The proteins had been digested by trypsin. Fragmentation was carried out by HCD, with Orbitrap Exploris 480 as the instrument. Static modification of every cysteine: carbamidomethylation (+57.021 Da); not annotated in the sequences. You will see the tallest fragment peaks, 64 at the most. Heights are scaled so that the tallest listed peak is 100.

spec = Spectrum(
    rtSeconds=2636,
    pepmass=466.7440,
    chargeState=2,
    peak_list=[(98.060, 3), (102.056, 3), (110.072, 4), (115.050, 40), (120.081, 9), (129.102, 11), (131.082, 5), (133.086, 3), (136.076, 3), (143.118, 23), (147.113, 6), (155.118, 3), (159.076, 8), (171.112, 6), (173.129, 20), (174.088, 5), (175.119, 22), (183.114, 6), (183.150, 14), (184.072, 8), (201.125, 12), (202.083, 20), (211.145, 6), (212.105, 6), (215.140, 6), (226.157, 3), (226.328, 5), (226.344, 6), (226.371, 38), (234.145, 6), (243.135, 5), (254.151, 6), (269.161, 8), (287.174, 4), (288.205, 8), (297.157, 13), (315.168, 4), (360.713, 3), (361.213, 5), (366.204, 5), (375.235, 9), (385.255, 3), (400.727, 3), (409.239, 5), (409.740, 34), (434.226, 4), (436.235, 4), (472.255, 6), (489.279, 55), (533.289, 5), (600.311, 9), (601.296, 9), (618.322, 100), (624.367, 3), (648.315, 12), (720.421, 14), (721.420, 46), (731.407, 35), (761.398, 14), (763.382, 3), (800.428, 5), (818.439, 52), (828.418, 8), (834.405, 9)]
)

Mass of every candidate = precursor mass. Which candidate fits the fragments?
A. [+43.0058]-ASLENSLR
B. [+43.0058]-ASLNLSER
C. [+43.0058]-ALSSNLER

The answer is A. The matched b and y ions number 11 for A, 8 for B and 5 for C.

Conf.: 85%
Annotation: 102.056 immonium E, 115.050 b1, 173.129 SL-CO internal, 174.088 a2, 175.119 y1, 183.114 SL-H2O internal, 184.072 b2-H2O, 201.125 SL internal, 202.083 b2, 215.140 LE-CO internal, 243.135 LE internal, 287.174 a3, 288.205 y2, 297.157 b3-H2O, 315.168 b3, 366.204 y6^2, 375.235 y3, 472.255 y4-NH3, 489.279 y4, 600.311 y5-H2O, 601.296 y5-NH3, 618.322 y5, 731.407 y6, 800.428 y7-H2O, 818.439 y7